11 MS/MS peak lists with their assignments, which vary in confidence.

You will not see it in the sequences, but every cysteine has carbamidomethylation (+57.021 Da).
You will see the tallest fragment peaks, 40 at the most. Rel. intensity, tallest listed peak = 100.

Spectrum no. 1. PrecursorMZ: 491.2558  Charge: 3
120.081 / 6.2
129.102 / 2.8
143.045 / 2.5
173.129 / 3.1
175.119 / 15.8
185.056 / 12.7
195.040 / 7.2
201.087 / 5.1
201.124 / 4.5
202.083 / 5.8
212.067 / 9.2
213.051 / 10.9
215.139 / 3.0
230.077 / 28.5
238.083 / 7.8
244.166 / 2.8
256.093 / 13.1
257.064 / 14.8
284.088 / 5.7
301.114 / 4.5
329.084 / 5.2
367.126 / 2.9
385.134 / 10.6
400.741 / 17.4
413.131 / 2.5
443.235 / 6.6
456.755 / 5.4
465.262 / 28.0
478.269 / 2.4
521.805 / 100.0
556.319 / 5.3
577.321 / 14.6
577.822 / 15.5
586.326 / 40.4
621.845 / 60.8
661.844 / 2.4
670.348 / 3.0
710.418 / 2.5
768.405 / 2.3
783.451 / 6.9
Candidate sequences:
1) DNAELENLIRER (99%)
What each peak is:
mz,ion
175.119,y1
400.741,y6++
465.262,y7++
521.805,y8++
586.326,y9++
621.845,y10++
230.077,b2
301.114,b3
443.235,y3-NH3
556.319,y4-NH3
783.451,y6-NH3
577.321,y9-H2O++
670.348,y11-NH3++
212.067,b2-H2O
213.051,b2-NH3
284.088,b3-NH3
413.131,b4-NH3
202.083,a2
201.087,internal AE
577.822,y9-H2O++ isotope

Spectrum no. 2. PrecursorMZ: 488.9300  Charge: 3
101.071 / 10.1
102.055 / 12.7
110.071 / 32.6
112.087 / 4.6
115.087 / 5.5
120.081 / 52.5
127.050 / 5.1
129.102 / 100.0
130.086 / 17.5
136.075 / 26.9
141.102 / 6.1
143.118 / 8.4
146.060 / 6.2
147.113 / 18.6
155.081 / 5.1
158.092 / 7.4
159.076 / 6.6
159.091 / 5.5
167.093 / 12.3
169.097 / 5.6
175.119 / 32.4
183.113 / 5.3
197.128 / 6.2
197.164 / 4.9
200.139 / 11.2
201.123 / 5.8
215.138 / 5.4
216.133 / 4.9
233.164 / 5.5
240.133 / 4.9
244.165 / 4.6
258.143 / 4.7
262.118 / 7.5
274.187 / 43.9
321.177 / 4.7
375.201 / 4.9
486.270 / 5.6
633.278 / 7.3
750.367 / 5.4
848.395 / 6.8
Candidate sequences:
1) KLFNLSKEDDVR isolated at M+1 (55%)
2) KLFN[Deamidated]LSKEDDVR (35%)
Deamidation and a 13C precursor both add about 1 Da.
What each peak is for the leading candidate:
mz,ion
175.119,y1
274.187,y2
633.278,y5
848.395,y7
158.092,y1-NH3
486.270,b4-NH3
375.201,internal LFN
102.055,imm E
112.087,imm R-NH3
120.081,imm F

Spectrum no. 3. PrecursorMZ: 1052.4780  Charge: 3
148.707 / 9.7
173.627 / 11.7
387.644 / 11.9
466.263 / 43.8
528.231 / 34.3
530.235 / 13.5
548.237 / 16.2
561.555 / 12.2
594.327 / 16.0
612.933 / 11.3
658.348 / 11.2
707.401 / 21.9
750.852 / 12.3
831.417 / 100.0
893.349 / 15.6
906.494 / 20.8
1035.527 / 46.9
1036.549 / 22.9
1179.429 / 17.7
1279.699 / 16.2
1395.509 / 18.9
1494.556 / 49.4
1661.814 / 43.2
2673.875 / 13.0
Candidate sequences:
1) ESPFSSEEEEEDVPLDSDVEQALQTFAK (90%)
What each peak is:
mz,ion
466.263,y4
594.327,y5
707.401,y6
906.494,y8
1035.527,y9
1661.814,y15
831.417,y15++
548.237,b5
893.349,b8
1395.509,b12
1494.556,b13
530.235,b5-H2O

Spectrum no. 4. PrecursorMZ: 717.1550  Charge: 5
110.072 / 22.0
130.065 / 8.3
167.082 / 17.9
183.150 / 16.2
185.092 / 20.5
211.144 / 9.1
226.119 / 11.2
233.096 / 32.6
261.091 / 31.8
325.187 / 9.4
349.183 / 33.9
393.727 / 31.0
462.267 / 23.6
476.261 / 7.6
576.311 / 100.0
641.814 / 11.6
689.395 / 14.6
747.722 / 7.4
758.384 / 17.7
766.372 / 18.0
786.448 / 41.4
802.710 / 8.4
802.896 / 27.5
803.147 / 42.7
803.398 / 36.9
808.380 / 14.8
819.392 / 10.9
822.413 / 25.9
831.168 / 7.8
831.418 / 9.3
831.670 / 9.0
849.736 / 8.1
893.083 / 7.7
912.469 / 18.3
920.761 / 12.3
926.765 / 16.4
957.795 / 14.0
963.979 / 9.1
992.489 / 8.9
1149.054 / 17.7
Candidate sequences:
1) EMLPGALHGELHPSEGPWGAPREDMTPLNLSSR (90%)
What each peak is:
mz,ion
349.183,y3
462.267,y4
576.311,y5
689.395,y6
786.448,y7
393.727,y7++
758.384,y13++
822.413,y15++
963.979,y17++
992.489,y18++
1149.054,y21++
766.372,y21+++
261.091,b2
831.418,b8-H2O
819.392,b16-H2O++
233.096,a2
167.082,internal PS-H2O
183.150,internal LP-CO
185.092,internal PS
211.144,internal LP
226.119,internal PGA
325.187,internal PLN
476.261,internal PGALH
110.072,imm H

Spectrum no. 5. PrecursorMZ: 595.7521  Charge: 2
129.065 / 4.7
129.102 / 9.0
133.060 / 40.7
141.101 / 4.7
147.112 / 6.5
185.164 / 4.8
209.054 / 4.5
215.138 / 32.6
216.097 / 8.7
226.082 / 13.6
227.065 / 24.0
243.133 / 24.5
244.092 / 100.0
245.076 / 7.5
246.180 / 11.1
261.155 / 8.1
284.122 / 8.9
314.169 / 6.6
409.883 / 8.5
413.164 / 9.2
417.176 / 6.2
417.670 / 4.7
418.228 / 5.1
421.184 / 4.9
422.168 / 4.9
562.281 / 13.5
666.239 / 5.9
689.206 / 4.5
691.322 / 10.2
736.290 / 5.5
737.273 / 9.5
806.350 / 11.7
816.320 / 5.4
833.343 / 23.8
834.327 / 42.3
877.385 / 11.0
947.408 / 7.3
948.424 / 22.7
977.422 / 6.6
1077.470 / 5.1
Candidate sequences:
1) DQLPADECN[Deamidated]K (99%)
What each peak is:
mz,ion
147.112,y1
422.168,y3
666.239,y5
737.273,y6
834.327,y7
417.670,y7++
947.408,y8
244.092,b2
129.102,y1-H2O
816.320,y7-H2O
226.082,b2-H2O
227.065,b2-NH3
216.097,a2
245.076,internal DE
284.122,internal PAD
413.164,internal PADE

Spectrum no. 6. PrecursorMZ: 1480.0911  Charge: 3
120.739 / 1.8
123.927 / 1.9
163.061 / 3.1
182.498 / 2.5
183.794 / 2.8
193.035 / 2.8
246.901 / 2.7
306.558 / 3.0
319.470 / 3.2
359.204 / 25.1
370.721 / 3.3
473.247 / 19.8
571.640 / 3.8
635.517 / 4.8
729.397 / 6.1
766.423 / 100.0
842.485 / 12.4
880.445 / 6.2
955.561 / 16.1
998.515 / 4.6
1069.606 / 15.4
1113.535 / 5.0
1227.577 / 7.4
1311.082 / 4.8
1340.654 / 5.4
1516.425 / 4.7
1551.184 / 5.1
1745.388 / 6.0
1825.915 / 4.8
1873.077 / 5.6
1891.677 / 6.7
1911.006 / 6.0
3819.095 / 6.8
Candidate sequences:
1) THLYTLILNPDNSFEILVDQSVVNSGNLLNDMTPPVNPSR isolated at M+1 (80%)
2) THLYTLILNPDN[Deamidated]SFEILVDQSVVNSGNLLNDMTPPVNPSR (5%)
3) anything else (15%)
Deamidation and a 13C precursor both add about 1 Da.
What each peak is for the leading candidate:
mz,ion
359.204,y3
473.247,y4
766.423,y7
998.515,y9
1113.535,y10
1227.577,y11
1340.654,y12
729.397,b6
842.485,b7
955.561,b8
1069.606,b9

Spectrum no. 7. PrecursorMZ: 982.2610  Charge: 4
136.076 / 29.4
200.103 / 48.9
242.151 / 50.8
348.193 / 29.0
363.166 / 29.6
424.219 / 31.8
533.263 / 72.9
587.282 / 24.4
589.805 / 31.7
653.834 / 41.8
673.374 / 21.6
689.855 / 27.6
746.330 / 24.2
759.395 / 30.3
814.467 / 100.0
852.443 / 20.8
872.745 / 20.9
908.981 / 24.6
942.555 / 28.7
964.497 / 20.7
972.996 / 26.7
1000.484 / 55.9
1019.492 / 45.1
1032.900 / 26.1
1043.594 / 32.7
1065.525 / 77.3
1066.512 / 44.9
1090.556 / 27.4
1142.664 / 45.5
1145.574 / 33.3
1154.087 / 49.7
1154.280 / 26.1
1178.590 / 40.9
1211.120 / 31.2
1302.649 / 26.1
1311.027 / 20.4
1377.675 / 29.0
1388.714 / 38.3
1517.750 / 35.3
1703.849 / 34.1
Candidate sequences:
1) KVHEEEIAELQAQIQYAQ[Deamidated]ISVEMDVTKPDLSAALK (40%)
2) KVHEEEIAELQAQIQYAQISVEMDVTKPDLSAALK isolated at M+1 (35%)
3) KVHEEEIAELQAQIQ[Deamidated]YAQISVEMDVTKPDLSAALK (5%)
4) anything else (20%)
What each peak is for the leading candidate:
mz,ion
814.467,y8
942.555,y9
1043.594,y10
1142.664,y11
1388.714,y13
1517.750,y14
759.395,y14++
1703.849,y16
852.443,y16++
908.981,y17++
1090.556,y20++
1211.120,y22++
1065.525,b9
533.263,b9++
1178.590,b10
589.805,b10++
653.834,b11++
1377.675,b12
964.497,y18-H2O++
1145.574,y21-H2O++
424.219,b7-H2O++
200.103,internal QA
242.151,internal LQ
363.166,internal QYA
136.076,imm Y

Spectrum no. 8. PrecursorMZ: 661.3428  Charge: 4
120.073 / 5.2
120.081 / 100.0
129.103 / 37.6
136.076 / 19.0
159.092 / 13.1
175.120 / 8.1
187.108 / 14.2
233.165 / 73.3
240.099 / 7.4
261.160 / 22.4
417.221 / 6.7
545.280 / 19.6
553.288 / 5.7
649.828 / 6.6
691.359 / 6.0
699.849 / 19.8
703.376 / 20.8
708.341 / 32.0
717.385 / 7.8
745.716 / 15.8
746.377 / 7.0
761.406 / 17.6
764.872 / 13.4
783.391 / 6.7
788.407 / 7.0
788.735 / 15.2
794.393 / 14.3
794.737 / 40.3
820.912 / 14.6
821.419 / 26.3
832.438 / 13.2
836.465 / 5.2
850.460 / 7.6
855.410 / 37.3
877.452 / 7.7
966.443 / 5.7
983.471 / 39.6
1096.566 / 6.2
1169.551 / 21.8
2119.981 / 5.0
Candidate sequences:
1) FLEQQNKLLETKWQFYQNQR isolated at M+1 (45%)
2) FLEQQN[Deamidated]KLLETKWQFYQNQR (15%)
3) FLEQ[Deamidated]QNKLLETKWQFYQNQR (15%)
4) FLEQQ[Deamidated]NKLLETKWQFYQNQR (15%)
What each peak is for the leading candidate:
mz,ion
175.120,y1
417.221,y3
545.280,y4
708.341,y5
855.410,y6
983.471,y7
1169.551,y8
699.849,y10++
820.912,y12++
877.452,y13++
261.160,b2
966.443,y7-NH3
233.165,a2
120.081,imm F
136.076,imm Y
159.092,imm W
821.419,y12++ isotope

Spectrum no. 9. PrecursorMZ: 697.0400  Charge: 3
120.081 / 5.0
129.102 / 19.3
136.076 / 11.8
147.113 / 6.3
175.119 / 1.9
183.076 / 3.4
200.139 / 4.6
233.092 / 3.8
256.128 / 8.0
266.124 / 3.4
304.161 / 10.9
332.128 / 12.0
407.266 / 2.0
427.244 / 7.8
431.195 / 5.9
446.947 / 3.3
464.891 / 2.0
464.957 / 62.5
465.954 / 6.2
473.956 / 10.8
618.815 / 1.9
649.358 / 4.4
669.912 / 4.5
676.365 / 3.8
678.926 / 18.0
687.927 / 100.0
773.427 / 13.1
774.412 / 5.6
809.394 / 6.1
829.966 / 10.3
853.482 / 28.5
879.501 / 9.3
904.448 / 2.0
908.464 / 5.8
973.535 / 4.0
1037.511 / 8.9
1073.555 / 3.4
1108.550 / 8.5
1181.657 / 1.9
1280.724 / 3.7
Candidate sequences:
1) [Acetyl]-TGMVIHQVEAKPSVYFIK (99%)
What each peak is:
mz,ion
147.113,y1
407.266,y3
853.482,y7
427.244,y7++
1181.657,y10
1280.724,y11
773.427,y13++
829.966,y14++
879.501,y15++
973.535,y17++
649.358,y17+++
332.128,b3
431.195,b4
809.394,b7
908.464,b8
1037.511,b9
1108.550,b10
129.102,y1-H2O
183.076,b2-H2O
120.081,imm F
136.076,imm Y

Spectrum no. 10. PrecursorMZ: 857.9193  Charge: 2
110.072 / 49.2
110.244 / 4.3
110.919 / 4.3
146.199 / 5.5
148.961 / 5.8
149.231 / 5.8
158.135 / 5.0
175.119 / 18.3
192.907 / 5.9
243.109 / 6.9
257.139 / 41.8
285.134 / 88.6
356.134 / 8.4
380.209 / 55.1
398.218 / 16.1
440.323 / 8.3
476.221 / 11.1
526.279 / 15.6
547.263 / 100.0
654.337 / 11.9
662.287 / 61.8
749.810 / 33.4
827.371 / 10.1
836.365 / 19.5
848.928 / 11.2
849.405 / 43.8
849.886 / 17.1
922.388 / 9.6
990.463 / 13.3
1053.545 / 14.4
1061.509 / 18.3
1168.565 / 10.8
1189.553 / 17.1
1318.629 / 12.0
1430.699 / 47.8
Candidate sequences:
1) HFLQQATQVN[Deamidated]AWDR (99%)
What each peak is:
mz,ion
175.119,y1
476.221,y3
547.263,y4
662.287,y5
990.463,y8
1061.509,y9
1189.553,y10
1430.699,y12
285.134,b2
398.218,b3
526.279,b4
654.337,b5
1053.545,b9
1168.565,b10
380.209,b3-H2O
257.139,a2
848.928,prec-H2O++
849.405,prec-NH3++
110.072,imm H

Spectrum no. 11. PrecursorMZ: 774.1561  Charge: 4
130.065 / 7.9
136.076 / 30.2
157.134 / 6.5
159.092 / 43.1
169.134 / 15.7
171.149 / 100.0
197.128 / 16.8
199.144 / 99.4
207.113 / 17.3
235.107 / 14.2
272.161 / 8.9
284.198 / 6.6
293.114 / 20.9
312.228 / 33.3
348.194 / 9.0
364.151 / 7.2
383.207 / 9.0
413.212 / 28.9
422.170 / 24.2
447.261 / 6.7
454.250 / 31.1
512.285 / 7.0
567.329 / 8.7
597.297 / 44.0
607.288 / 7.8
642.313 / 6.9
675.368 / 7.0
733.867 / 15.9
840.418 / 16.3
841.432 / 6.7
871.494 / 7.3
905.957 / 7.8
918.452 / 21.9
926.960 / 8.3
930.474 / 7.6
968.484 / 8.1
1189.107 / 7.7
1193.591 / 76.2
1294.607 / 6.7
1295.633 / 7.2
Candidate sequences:
1) VVLAYEPVWAIGTGK[Carbamyl]TATPQQAQEVHEK (90%)
What each peak is:
mz,ion
413.212,y3
207.113,y3++
512.285,y4
840.418,y7
968.484,y8
1193.591,y10
597.297,y10++
733.867,y13++
926.960,y17++
199.144,b2
312.228,b3
675.368,b6
871.494,b8
918.452,y17-NH3++
171.149,a2
169.134,internal PV-CO
197.128,internal PV
235.107,internal AY
272.161,internal IGT
284.198,internal VLA
293.114,internal YE
348.194,internal LAY
364.151,internal AYE
383.207,internal PVW
447.261,internal VLAY
567.329,internal PVWAI
136.076,imm Y
159.092,imm W

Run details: This one is from Homo sapiens. The digestion used trypsin. The technique used to fragment the peptides was HCD.